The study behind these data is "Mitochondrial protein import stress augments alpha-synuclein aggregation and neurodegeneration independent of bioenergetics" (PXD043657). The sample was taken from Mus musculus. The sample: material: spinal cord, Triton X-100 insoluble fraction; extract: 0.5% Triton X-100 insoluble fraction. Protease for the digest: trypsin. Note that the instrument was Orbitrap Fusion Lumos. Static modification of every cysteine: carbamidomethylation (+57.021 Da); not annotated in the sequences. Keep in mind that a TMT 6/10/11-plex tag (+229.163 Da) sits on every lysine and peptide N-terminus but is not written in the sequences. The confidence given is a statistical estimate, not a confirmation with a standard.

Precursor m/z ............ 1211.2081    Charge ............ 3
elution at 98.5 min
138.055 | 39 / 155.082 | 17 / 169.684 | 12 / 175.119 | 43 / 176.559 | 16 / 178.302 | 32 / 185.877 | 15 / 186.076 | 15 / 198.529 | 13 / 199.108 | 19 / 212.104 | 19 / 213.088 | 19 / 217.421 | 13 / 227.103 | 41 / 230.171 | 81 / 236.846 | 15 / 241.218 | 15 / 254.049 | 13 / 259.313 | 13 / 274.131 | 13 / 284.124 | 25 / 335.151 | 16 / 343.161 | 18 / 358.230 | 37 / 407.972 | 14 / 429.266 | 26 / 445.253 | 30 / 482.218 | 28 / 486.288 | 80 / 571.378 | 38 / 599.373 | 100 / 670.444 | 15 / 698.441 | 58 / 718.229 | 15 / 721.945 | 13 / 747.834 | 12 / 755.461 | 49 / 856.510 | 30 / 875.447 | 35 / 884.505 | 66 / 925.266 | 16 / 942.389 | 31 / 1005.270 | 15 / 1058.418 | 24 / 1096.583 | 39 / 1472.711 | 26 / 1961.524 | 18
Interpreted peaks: y1+ 175.119 | y2+ 335.151 | y3+ 482.218 | y7+ 942.389 | b1+ 358.230 | b2+ 429.266 | b3+ 486.288 | b4+ 599.373 | b5+ 698.441 | b6+ 755.461 | b7+ 884.505 | b9+ 1096.583 | a4+ 571.378 | a5+ 670.444 | a7+ 856.510 | internal-PG 155.082 | internal-EP-CO 199.108 | internal-PD 213.088 | internal-EP 227.103 | internal-GEP 284.124 | internal-SPGT 343.161 | tag ion 230.171
Candidate peptides:
1. QAGLVGEPDPEGSSPGTSESWNYDSNCVFCR | 90%
Formula: C150[13C]4H228N41[15N]O56S2
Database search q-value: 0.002
Protein's organism: Mus musculus